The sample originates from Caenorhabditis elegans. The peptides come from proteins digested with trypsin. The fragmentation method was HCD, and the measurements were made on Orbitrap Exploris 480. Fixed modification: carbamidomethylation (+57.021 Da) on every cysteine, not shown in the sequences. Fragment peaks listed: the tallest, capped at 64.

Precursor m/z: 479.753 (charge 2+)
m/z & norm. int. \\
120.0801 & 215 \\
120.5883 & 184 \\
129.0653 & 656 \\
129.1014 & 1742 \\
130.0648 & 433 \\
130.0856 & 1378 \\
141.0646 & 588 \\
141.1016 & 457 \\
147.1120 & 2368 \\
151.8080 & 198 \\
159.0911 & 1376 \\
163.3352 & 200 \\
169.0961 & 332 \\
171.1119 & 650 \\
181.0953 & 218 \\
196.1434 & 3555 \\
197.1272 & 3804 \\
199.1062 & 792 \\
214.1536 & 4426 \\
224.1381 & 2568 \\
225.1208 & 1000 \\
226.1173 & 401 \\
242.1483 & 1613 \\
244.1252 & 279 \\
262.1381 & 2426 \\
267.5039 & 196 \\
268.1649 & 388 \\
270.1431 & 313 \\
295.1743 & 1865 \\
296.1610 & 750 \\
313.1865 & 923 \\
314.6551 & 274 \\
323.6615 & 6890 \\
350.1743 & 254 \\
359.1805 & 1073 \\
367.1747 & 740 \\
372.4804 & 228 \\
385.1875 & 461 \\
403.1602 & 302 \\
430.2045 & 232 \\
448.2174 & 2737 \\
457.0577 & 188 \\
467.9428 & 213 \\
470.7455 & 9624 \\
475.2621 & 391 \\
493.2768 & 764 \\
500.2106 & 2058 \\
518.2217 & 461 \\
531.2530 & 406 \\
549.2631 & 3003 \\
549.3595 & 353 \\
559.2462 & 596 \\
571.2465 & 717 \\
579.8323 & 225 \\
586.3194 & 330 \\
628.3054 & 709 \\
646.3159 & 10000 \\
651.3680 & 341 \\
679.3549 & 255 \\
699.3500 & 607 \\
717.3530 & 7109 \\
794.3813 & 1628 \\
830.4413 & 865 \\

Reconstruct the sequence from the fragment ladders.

The 2+ precursor ion, m/z 479.753, has neutral mass 957.491 Da.

The y series is read from the C-terminus and starts from water plus a proton (19.018):
y1 147.1120: +128.0942 = K
y2 262.1381: +115.0261 = D
y3 448.2174: +186.0793 = W
y4 549.2631: +101.0457 = T
y5 646.3159: +97.0528 = P
y6 717.3530: +71.0371 = A
y7 830.4413: +113.0883 = L/I
Between the last y ion and the whole peptide (MH+): 128.06 = Q

b-ion ladder, read starting at the N-terminus, from a single proton (1.007):
b2 242.1483: +241.1410 = tentatively L/I + Q, order unknown
b3 313.1865: +71.0382 = A

Answer: the peptide is QLAPTWDK, with calculated mass 957.492 Da. The ladders do not distinguish L from I.

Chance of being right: 0.99
What each peak is: 129.1014 = y1-H2O+, 130.0856 = y1-NH3+, 141.1016 = internal-AP-CO, 147.1120 = y1+, 159.0911 = imm(W), 169.0961 = internal-AP, 171.1119 = internal-PT-CO, 181.0953 = internal-PT-H2O, 199.1062 = internal-PT, 214.1536 = a2+, 224.1381 = b2-H2O+, 225.1208 = b2-NH3+, 242.1483 = b2+, 244.1252 = y2-H2O+, 262.1381 = y2+, 270.1431 = internal-APT, 295.1743 = b3-H2O+, 296.1610 = b3-NH3+, 313.1865 = b3+, 314.6551 = y5-H2O++, 323.6615 = y5++, 350.1743 = y6-H2O++, 359.1805 = y6++, 367.1747 = internal-PTW-H2O, 385.1875 = internal-PTW, 403.1602 = internal-TWD, 430.2045 = y3-H2O+, 448.2174 = y3+, 470.7455 = parent-H2O++, 493.2768 = b5-H2O+, 500.2106 = internal-PTWD, 531.2530 = y4-H2O+, 549.2631 = y4+, 628.3054 = y5-H2O+, 646.3159 = y5+, 679.3549 = b6-H2O+, 717.3530 = y6+, 794.3813 = b7-H2O+, 830.4413 = y7+